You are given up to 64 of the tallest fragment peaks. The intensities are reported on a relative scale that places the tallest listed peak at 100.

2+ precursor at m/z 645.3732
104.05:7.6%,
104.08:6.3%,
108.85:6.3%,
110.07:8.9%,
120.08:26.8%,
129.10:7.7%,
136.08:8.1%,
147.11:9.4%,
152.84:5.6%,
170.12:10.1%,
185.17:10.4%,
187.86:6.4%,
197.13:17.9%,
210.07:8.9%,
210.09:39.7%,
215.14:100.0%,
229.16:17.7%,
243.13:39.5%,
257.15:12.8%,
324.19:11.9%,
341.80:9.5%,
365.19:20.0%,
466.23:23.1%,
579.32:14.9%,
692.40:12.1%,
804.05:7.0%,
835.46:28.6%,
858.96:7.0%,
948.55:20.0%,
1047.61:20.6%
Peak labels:
m/z 147.11: y1 +K
m/z 365.19: y3 +SM
m/z 466.23: y4 +T
m/z 579.32: y5 +L
m/z 692.40: y6 +I
m/z 835.46: y7 +E[Methyl]
m/z 948.55: y8 +L
m/z 1047.61: y9 +V
m/z 243.13: b2 +EI
m/z 129.10: y1-H2O
m/z 324.19: b3-H2O
m/z 215.14: a2
m/z 229.16: internal LE[Methyl]-CO
m/z 257.15: internal LE[Methyl]
m/z 104.05: immonium M
What it could be:
1. EIVLE[Methyl]ILTSMK 90%
Elemental formula: C58H104N12O18S
Precursor error: +0.5 ppm
Matched intensity: 66%
Bonds covered: 8 of 10
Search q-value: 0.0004
From protein: Delta-aminolevulinic acid dehydratase (hemB, P30950)
Protein's organism: Bacillus subtilis

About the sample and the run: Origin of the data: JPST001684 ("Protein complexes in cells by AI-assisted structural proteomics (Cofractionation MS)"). The sample originates from Bacillus subtilis subsp. subtilis str. 168. Conditions of this sample: strain: 168. Protease used: trypsin. The experiment used Q Exactive as its mass spectrometer.